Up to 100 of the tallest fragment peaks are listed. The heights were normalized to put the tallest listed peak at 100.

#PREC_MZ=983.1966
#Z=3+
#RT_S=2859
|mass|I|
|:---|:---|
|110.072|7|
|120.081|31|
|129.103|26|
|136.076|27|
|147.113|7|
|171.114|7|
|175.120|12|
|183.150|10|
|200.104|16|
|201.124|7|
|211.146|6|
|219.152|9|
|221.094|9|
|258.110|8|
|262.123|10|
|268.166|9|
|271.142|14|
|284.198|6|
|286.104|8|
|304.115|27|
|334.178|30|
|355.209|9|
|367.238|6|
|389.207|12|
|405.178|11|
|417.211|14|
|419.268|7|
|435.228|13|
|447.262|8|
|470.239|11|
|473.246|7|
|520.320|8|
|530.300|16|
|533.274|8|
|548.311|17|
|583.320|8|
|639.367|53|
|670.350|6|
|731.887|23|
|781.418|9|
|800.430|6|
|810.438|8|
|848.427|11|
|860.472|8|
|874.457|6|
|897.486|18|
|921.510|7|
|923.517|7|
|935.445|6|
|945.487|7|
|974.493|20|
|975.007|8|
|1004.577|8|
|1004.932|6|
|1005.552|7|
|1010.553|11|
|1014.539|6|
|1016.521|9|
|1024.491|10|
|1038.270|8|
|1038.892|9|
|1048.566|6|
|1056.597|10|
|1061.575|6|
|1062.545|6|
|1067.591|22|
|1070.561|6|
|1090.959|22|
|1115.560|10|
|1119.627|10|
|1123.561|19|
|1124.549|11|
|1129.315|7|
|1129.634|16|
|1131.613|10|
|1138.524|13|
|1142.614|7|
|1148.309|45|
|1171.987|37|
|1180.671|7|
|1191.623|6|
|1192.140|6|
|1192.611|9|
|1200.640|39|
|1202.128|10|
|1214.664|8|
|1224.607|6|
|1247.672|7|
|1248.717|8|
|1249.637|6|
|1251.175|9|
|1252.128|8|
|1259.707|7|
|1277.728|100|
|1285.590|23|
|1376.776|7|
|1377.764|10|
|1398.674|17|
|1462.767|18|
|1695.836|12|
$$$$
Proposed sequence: YGLLTPYLGNTYSGAVPLGLSNILDHAK [near certain, 99%]
Elemental formula: C136H211N33O40; Matched intensity: 40%; Bond coverage: 17 of 27; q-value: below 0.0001; Protein match: Hydroxymethylglutaryl-CoA synthase (MMP1211, Q6LXY3); Residues: 261-288; Protein's organism: Methanococcus maripaludis
Matched peaks: 147.113 -> y1, 355.209 -> y3, 470.239 -> y4, 583.320 -> y5, 810.438 -> y7, 897.486 -> y8, 1010.553 -> y9, 1067.591 -> y10, 1180.671 -> y11, 1277.728 -> y12, 639.367 -> y12++, 1376.776 -> y13, 1070.561 -> y21++, 1200.640 -> y23++, 1251.175 -> y24++, 221.094 -> b2, 334.178 -> b3, 447.262 -> b4, 548.311 -> b5, 921.510 -> b8, 129.103 -> y1-H2O, 201.124 -> y2-NH3, 1259.707 -> y12-H2O, 1061.575 -> y21-H2O++, 1191.623 -> y23-H2O++, 1192.140 -> y23-NH3++, 530.300 -> b5-H2O, 419.268 -> a4, 268.166 -> AVP internal, 284.198 -> GLL internal, 367.238 -> VPLG internal, 110.072 -> imm H, 136.076 -> imm Y

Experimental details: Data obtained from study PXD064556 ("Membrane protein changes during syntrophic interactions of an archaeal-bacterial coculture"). The study covers Nitratidesulfovibrio vulgaris str. Hildenborough and Methanococcus maripaludis S2. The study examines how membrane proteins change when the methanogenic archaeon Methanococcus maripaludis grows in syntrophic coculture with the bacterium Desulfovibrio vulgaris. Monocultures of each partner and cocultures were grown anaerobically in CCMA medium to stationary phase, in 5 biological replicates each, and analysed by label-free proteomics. Enzyme used for proteolysis: trypsin. The mass spectrometer used was Orbitrap Exploris 480, with HCD as the fragmentation method.